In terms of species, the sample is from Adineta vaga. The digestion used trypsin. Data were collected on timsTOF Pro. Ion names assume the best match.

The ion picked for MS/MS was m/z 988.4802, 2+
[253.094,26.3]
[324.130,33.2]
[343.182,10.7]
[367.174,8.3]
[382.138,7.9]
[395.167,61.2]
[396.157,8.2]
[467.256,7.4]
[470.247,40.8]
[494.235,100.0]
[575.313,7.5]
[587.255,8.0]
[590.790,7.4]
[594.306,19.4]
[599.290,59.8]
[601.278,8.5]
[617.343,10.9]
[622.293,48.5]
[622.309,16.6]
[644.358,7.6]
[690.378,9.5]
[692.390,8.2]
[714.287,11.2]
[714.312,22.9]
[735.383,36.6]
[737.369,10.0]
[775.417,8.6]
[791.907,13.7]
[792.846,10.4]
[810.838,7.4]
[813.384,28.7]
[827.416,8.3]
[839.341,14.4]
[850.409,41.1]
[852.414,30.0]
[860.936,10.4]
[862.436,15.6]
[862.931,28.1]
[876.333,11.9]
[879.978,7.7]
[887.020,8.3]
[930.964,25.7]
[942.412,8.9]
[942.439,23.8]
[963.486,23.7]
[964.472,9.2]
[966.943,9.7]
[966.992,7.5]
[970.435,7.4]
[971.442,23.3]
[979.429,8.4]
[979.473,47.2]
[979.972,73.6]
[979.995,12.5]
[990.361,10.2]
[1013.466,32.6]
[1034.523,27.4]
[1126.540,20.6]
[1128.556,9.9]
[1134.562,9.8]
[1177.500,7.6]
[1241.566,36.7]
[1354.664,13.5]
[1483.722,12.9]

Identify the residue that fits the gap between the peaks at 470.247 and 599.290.
Taking the difference yields 129.043, in agreement with glutamate (E), residue mass 129.043.

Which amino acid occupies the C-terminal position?
The residue is arginine (R).

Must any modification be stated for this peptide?
No, there is none to report.

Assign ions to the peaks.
[(470.247, "y4"), (599.290, "y5"), (714.312, "y6"), (813.384, "y7"), (942.439, "y8"), (1013.466, "y9"), (1126.540, "y10"), (1241.566, "y11"), (1354.664, "y12"), (862.436, "y16^2+"), (930.964, "y17^2+"), (253.094, "b2"), (324.130, "b3"), (395.167, "b4"), (494.235, "b5"), (622.293, "b6"), (735.383, "b7"), (850.409, "b8"), (963.486, "b9"), (1034.523, "b10"), (367.174, "a4"), (979.473, "precursor-H2O^2+"), (979.972, "precursor-NH3^2+"), (382.138, "DEH internal"), (862.931, "y16^2+ isotope")]

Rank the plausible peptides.
#1 DHAAVQLDIAEVDEHTGR: near certain, 99%

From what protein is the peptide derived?
Small ribosomal subunit protein eS21 (BJG266_LOCUS45629, A0A816EUJ1, Adineta steineri), residues 32 to 49 (other genes whose proteins hold it: 4).

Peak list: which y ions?
y4, y5, y6, y7, y8, y9, y10, y11, y12, y16 and y17.

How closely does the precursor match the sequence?
Error in ppm: +3.2 (calculated m/z 988.4770).

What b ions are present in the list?
b2, b3, b4, b5, b6, b7, b8, b9 and b10.